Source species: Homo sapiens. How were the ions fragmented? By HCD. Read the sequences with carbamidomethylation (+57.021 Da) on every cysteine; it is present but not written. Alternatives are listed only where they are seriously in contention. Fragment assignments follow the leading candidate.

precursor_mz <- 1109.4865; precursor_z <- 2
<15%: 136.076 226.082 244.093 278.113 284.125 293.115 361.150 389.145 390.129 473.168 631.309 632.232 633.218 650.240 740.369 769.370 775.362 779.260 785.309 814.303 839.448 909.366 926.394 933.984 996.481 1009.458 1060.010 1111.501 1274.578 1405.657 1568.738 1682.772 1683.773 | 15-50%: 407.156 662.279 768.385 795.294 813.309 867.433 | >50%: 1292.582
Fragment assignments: y5 at 662.279, y6 at 775.362, y8 at 1009.458, y11 at 1292.582, y12 at 1405.657, y13 at 1568.738, y14 at 1682.772, b2 at 244.093, b3 at 407.156, b5 at 650.240, b6 at 813.309, b7 at 926.394, y11-18 at 1274.578, b2-18 at 226.082, b3-18 at 389.145, b3-17 at 390.129, b5-18 at 632.232, b5-17 at 633.218, b6-18 at 795.294, b7-17 at 909.366, a6 at 785.309, NY internal at 278.113, PAD internal at 284.125, YE internal at 293.115, PADSFI internal at 631.309, imm. Y at 136.076
Call: ENYENYIPADSFIHVEDY
Chance of being right: 99%
Next best: none close
Molecular formula: C101H136N22O35; Monoisotopic mass: 2216.9538 Da; Intensity explained: 76%; Bonds covered: 9 of 17; Protein: 4-galactosyl-N-acetylglucosaminide 3-alpha-L-fucosyltransferase 9 (FUT9, Q9Y231); Location: 275-292; Species: Homo sapiens; Neutral mass: 2216.958 Da